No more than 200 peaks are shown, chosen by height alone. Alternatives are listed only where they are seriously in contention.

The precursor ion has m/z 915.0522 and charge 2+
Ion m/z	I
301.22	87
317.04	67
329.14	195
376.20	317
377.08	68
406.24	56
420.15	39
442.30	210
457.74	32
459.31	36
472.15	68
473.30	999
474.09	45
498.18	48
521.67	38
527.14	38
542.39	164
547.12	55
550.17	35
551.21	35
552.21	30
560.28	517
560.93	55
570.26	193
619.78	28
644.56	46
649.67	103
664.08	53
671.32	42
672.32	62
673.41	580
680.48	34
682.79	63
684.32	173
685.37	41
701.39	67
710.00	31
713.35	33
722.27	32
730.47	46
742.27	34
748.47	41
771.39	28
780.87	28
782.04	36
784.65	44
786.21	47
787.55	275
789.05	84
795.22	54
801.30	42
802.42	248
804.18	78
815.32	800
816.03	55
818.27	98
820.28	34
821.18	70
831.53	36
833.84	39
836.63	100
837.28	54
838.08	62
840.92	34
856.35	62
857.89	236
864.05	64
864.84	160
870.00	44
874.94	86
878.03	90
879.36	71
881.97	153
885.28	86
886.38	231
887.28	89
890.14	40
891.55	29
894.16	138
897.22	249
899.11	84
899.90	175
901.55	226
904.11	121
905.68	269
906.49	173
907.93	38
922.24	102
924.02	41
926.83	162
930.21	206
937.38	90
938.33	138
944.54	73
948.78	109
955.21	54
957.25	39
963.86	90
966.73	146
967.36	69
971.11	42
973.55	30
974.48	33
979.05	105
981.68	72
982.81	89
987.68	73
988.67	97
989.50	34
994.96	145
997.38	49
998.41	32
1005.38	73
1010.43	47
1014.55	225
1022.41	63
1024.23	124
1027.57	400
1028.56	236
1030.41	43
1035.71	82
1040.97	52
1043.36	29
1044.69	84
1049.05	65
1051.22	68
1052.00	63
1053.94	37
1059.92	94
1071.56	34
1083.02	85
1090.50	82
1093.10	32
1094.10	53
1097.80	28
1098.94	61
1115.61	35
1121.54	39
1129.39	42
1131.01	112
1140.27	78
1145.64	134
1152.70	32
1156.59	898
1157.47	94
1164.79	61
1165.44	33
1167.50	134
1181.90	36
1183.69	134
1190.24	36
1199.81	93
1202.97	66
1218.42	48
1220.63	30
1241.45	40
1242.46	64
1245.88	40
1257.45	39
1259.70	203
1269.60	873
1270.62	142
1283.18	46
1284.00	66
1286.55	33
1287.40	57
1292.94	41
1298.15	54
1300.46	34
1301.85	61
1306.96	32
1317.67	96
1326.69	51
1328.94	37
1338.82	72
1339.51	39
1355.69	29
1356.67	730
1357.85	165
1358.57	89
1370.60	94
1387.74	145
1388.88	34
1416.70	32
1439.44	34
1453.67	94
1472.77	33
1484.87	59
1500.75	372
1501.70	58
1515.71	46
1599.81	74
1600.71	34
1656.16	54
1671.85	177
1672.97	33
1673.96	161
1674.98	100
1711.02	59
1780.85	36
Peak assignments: y1+ +K(tmt) at 376.20, y2+ +P at 473.30, y3+ +S at 560.28, y4+ +L at 673.41, y5+ +E at 802.42, y7+ +VL at 1014.55, y8+ +M at 1145.64, y9+ +N at 1259.70, y10+ +Q at 1387.74, y11+ +L at 1500.75, b1+ +(tmt)-V at 329.14, b2+ +L at 442.30, b3+ +Q at 570.26, b4+ +N at 684.32, b5+ +M at 815.32, b7+ +VL at 1027.57, b8+ +E at 1156.59, b9+ +L at 1269.60, b10+ +S at 1356.67, b11+ +P at 1453.67, a1+ at 301.22, a3+ at 542.39, y1+ isotope at 377.08, b4+ isotope at 685.37, b7+ isotope at 1028.56, b8+ isotope at 1157.47, b9+ isotope at 1270.62, b10+ isotope at 1357.85, y10+ isotope at 1388.88, y11+ isotope at 1501.70
Suggested sequence: (tmt)-VLQNMVLELSPK(tmt)
Estimated confidence: high
Elemental formula: C77[13C]8H147N17[15N]2O22S
Monoisotopic mass: 1828.0898 Da
Share of listed intensity explained: 44%
Organism: Homo sapiens
Observed mass: 1828.090 Da
Order not fixed by the main ion series: V6-L7

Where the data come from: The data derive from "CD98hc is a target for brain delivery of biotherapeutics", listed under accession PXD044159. Sample species: Homo sapiens. The digest was prepared with trypsin. For these measurements the instrument was Orbitrap Fusion and fragmentation was done by CID. Fragment m/z values are accurate only to about 0.5.